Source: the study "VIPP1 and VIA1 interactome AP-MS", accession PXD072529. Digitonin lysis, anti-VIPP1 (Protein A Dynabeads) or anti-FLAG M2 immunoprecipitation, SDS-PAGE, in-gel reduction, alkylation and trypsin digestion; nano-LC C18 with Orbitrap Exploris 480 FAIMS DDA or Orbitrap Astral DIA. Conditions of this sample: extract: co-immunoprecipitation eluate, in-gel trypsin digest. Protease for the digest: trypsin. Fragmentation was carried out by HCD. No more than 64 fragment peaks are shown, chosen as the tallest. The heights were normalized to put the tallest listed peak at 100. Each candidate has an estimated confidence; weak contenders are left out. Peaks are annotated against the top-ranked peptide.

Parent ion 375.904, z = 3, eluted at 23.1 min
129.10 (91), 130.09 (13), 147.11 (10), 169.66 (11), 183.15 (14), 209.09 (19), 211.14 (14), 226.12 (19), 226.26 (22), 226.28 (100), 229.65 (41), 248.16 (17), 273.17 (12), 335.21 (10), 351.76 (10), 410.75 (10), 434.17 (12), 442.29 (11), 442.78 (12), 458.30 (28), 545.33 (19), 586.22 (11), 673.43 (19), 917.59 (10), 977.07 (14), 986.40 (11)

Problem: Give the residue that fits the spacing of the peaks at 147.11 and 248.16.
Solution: For a gap of 101.05, the match is threonine (T), with residue mass 101.05.

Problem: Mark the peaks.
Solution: 147.11 is y1 +K, 248.16 is y2 +T, 458.30 is y4 +PL, 229.65 is y4 2+, 545.33 is y5 +S, 273.17 is y5 2+, 673.43 is y6 +K, 442.29 is y8 2+ +PL, 129.10 is y1-H2O, 130.09 is y1-NH3, 226.12 is b2-NH3

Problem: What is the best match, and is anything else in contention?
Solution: NKPLKSPLTK
ID confidence: 0.99

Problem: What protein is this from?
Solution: isoleucine--tRNA ligase (CHLRE_16g651750v5, A8J9F3, Chlamydomonas reinhardtii), residues 860 to 869.

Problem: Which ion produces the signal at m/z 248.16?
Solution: The peak at m/z 248.16 comes from y2, that is, the last 2 residues (TK), charge 1+.